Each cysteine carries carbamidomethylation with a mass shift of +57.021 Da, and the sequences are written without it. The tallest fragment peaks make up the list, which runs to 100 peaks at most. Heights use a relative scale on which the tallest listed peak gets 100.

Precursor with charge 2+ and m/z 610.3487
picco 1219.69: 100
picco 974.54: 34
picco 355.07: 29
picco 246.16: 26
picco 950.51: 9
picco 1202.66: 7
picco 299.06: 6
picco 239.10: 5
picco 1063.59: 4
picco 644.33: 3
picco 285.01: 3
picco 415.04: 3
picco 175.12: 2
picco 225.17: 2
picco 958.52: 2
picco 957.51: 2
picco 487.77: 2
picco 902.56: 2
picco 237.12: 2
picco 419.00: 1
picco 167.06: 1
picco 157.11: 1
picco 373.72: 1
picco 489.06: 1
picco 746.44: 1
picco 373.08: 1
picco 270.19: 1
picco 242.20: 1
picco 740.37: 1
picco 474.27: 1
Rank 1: RIPIHELDAR (confidence 0.99)
Modified residues: none | Molecular formula: C53H90N18O15 | Calculated monoisotopic mass: 1218.6833 Da | Error: -0.4 ppm | Bond coverage: 6 of 9 | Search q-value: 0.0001 | Order taken from the database: P3-I4, H5-E6, L7-D8
Peak annotations:
175.12	y1
246.16	y2
474.27	y4
740.37	y6
950.51	y8
1063.59	y9
270.19	b2
746.44	b6
373.72	b6++
974.54	b8
487.77	b8++
157.11	y1-H2O
242.20	a2
1219.69	parent

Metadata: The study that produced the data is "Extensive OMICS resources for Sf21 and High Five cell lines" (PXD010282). Species listed for the study: Spodoptera frugiperda and Trichoplusia ni. Sample conditions: strain: High Five; material: cells; extract: tryptic peptides, high pH reversed-phase prefractionated; method: MaxQuant Andromeda peak list, HCD FTMS. Proteolysis was carried out with trypsin. Multiply charged fragments may be listed at their singly charged m/z, since the data were charge-deconvoluted.